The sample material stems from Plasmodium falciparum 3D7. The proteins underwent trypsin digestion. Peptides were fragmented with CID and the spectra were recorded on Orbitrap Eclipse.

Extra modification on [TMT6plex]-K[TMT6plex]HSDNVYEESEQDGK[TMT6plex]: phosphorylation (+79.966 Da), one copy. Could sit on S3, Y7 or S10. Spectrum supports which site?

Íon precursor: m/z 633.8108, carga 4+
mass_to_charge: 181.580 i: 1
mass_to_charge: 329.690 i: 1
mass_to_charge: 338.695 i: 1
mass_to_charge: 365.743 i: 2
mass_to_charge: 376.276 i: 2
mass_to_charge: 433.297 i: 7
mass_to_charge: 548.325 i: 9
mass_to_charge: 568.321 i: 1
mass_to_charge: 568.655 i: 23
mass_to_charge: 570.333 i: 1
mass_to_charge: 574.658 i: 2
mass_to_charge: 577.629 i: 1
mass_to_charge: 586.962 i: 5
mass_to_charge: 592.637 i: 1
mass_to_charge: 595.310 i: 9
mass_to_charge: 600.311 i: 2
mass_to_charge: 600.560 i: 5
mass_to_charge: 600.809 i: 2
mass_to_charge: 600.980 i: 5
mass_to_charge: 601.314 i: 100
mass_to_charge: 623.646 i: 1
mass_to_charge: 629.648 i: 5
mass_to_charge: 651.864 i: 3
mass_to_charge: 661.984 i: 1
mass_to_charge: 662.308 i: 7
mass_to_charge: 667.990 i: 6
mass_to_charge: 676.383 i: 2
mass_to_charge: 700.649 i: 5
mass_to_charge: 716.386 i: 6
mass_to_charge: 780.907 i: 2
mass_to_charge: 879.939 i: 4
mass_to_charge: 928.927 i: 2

The modification is placed on S10, which gives [TMT6plex]-K[TMT6plex]HSDNVYEES[Phospho]EQDGK[TMT6plex]. The ions b7^2 at 651.864, b8^2 at 716.386 and b9^2 at 780.907 fit S10 and not Y7. b7^2 at 651.864, b8^2 at 716.386 and b9^2 at 780.907 can be explained by S10 but not by S3.

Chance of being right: 0.99
Matched peaks:
- y1, 376.28
- y2, 433.30
- y3, 548.33
- y4, 676.38
- y4^2, 338.70
- b6^2, 570.33
- b7^2, 651.86
- b8^2, 716.39
- b9^2, 780.91
- b11^2, 928.93
- b12^3, 662.31
- b13^3, 700.65
- y4-H2O^2, 329.69
- b11-H3PO4^2, 879.94